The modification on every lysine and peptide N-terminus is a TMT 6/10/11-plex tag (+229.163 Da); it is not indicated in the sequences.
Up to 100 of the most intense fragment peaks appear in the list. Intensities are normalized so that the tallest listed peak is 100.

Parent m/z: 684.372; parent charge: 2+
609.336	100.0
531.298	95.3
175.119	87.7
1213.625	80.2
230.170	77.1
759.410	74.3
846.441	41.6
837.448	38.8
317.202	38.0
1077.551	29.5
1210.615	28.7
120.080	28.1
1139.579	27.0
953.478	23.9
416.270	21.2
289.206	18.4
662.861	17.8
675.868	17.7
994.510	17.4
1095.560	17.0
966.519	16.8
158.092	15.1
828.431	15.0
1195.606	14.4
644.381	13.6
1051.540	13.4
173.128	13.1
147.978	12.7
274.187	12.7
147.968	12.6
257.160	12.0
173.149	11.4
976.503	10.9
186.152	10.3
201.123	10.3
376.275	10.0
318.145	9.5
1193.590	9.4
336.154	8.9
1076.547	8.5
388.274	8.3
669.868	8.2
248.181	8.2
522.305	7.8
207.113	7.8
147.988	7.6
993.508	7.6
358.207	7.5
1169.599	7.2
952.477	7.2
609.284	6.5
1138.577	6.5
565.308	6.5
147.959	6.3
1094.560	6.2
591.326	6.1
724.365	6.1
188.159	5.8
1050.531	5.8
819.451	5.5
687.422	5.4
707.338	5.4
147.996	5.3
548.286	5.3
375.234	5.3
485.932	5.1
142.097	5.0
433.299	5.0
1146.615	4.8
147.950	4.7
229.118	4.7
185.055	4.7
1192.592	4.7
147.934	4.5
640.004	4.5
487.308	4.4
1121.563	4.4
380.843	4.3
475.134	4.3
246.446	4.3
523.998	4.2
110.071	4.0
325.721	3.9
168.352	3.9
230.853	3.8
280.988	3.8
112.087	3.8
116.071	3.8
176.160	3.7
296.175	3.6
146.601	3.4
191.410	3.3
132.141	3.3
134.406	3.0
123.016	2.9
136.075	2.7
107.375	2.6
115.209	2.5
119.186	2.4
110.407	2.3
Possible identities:
- SVDLDSFTVR (0.99)
Molecular formula: C57[13C]4H99N14[15N]O20 | Calculated monoisotopic mass: 1366.7295 Da | Matched intensity: 58% | Bonds covered: 9 of 9 | Precursor neutral mass: 1366.729 Da | Order taken from the database: none
Fragment ions: 609.336 -> y5, 531.298 -> b3, 175.119 -> y1, 230.170 -> cleaved tag, 759.410 -> b5, 846.441 -> b6, 837.448 -> y7, 317.202 -> b1, 120.080 -> immonium F, 416.270 -> b2, 289.206 -> a1, 158.092 -> y1-NH3, 828.431 -> b6-H2O, 644.381 -> b4, 1051.540 -> y9, 173.128 -> internal TV-CO, 274.187 -> y2, 257.160 -> y2-NH3, 201.123 -> internal TV, 318.145 -> internal SFT-H2O, 336.154 -> internal SFT, 1076.547 -> b8-H2O, 388.274 -> a2, 522.305 -> y4, 993.508 -> b7, 358.207 -> y3-NH3, 952.477 -> y8, 1094.560 -> b8, 591.326 -> y5-H2O, 724.365 -> y6, 707.338 -> y6-NH3, 375.234 -> y3, 229.118 -> internal DL, 112.087 -> immonium R-NH3

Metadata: The sample was sourced from Canis lupus familiaris. The sample: strain: MDCK-II. The peptides result from digestion with trypsin. Spectrometer: Orbitrap Fusion Lumos.